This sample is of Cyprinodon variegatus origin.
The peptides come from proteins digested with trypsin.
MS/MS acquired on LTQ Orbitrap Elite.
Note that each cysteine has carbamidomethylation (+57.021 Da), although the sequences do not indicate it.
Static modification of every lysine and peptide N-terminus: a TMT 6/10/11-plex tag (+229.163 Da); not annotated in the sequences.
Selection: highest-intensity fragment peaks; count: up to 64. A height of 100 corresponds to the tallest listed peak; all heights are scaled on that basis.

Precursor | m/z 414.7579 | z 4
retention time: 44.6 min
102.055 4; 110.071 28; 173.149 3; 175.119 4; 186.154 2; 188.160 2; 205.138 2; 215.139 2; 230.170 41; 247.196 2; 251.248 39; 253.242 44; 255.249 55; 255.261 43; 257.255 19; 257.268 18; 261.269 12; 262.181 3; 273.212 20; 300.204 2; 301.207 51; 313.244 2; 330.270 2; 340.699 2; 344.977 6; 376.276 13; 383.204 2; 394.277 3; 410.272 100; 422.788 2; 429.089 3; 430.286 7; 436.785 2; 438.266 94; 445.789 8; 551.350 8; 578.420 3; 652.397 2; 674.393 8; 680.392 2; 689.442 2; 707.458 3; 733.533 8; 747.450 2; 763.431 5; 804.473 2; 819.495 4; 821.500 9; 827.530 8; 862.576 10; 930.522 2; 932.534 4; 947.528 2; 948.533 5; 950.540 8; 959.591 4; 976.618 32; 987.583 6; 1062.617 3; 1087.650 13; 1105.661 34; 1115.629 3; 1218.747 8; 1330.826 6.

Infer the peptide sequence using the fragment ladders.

With a charge of 4+, the precursor at m/z 414.7579 amounts to 1655.002 Da as a neutral molecule.

y series, C-terminal end first, starting from the mass of water plus a proton (19.018):
y1 376.276: +357.258 = K(+229.16)
y2 733.533: +357.257 = K(+229.16)
y3 862.576: +129.043 = E
y4 976.618: +114.042 = N
y5 1105.661: +129.043 = E
y6 1218.747: +113.086 = L/I
Interval from the last y ion to the full peptide (MH+): 437.26 = a gap consistent with A + H, after taking off the terminal +229.16

b ladder as read from the N-terminus, with a proton (1.007) as the base:
b1 301.207: +300.200 = A with the terminal +229.16
b2 438.266: +137.059 = H
b3 551.350: +113.084 = L/I
b4 680.392: +129.042 = E

This spectrum was matched to AHLENEKK, which has a computed mass of 1654.997 Da. Caveat: nothing in these steps tells L from I.

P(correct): 99%
Peak annotations: y1 376.28 | y2 733.53 | y3 862.58 | y4 976.62 | y5 1105.66 | y6 1218.75 | b1 301.21 | b2 438.27 | b3 551.35 | b4 680.39 | b4^2 340.70 | y3-H2O^2 422.79 | y4-NH3 959.59 | y5-H2O 1087.65 | a1 273.21 | a2 410.27 | a4 652.40 | immonium E 102.06 | immonium H 110.07 | tag ion 230.17